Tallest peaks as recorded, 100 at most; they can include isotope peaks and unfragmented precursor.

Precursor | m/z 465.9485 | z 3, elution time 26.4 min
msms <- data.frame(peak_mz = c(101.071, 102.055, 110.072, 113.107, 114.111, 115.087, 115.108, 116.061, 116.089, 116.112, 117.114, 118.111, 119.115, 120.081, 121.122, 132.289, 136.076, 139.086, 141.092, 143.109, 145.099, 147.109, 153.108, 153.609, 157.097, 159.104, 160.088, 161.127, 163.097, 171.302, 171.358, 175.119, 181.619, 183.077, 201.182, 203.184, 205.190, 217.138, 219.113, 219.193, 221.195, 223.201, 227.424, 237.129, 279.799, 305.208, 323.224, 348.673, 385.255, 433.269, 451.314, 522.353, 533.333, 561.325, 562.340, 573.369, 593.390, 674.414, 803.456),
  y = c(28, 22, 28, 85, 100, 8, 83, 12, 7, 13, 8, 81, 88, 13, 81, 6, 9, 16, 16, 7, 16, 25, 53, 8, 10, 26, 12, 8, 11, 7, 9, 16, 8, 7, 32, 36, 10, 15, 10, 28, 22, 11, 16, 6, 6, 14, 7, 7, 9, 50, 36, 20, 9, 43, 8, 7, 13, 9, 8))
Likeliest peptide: [iTRAQ8plex]-QQLEAAK[iTRAQ8plex] (confident, 99%)
Modifications: an iTRAQ 8-plex tag on the N-terminus and an iTRAQ 8-plex tag on K7 | Molecular formula: C47[13C]14H106N16[15N]2O18 | Calculated monoisotopic mass: 1394.8343 Da | Share of listed intensity explained: 58% | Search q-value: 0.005 | Precursor neutral mass: 1394.824 Da | Residues the ladder does not order: none
Fragment matches: reporter = 114.111; reporter = 119.115; reporter = 113.107; reporter = 115.108; reporter = 121.122; reporter = 118.111; b(1) = 433.269; b(2) = 561.325; y(1) = 451.314; imm Q = 101.071; imm E = 102.055; y(2) = 522.353; cleaved tag = 305.208; reporter = 116.112; y(3) = 593.390; b(3) = 674.414; a(2) = 533.333; reporter = 117.114; b(4) = 803.456

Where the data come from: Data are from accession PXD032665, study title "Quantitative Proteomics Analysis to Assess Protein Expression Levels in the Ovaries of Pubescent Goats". Taxonomy: Capra hircus. The proteins had been digested by trypsin. Instrument used: Q Exactive HF.